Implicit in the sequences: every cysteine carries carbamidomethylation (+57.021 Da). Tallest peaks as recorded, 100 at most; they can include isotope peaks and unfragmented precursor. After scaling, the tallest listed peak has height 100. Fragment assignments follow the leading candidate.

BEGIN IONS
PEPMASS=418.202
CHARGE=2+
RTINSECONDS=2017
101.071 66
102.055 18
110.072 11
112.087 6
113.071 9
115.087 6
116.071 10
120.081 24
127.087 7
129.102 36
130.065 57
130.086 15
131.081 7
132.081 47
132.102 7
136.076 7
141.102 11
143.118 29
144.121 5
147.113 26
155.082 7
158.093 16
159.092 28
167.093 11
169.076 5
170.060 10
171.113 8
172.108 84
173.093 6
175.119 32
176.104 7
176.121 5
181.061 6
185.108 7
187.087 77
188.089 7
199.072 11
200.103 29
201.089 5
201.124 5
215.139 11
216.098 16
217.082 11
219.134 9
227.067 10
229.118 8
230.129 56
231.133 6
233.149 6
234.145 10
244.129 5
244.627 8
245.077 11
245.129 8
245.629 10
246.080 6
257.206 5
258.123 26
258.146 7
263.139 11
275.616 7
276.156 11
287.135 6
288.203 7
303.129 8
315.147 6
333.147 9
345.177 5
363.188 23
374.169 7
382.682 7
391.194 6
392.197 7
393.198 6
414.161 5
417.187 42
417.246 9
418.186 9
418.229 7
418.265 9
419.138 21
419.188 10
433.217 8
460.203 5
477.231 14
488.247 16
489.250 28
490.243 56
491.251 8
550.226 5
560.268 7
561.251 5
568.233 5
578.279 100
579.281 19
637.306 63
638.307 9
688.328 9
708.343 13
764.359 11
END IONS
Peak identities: 147.113: y1 +K; 276.156: y2 +E; 363.188: y3 +S; 477.231: y4 +N; 578.279: y5 +T; 764.359: y6 +W; 382.682: y6(2+); 258.123: b2 +AW; 129.102: y1-H2O; 130.086: y1-NH3; 258.146: y2-H2O; 345.177: y3-H2O; 460.203: y4-NH3; 560.268: y5-H2O; 561.251: y5-NH3; 374.169: y6-NH3(2+); 230.129: a2; 303.129: internal-TNS; 102.055: immonium E; 159.092: immonium W; 231.133: a2 13C; 579.281: y5 13C
Match: AWTNSEK
Conf.: 99%
Explained intensity: 27% | Bonds covered: 6 of 6 | Source protein: Serpin B8 (SERPINB8, P50452) | Position in protein: 252-258 | Taxon: Homo sapiens | Order not fixed by the main ion series: none

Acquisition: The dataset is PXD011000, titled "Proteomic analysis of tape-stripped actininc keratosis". Species: Homo sapiens. Experimental condition: material: skin stratum corneum (tape strip); clinical group: actinic keratosis lesion. Protein digestion was performed with trypsin. Recorded with HCD fragmentation (instrument: Q Exactive).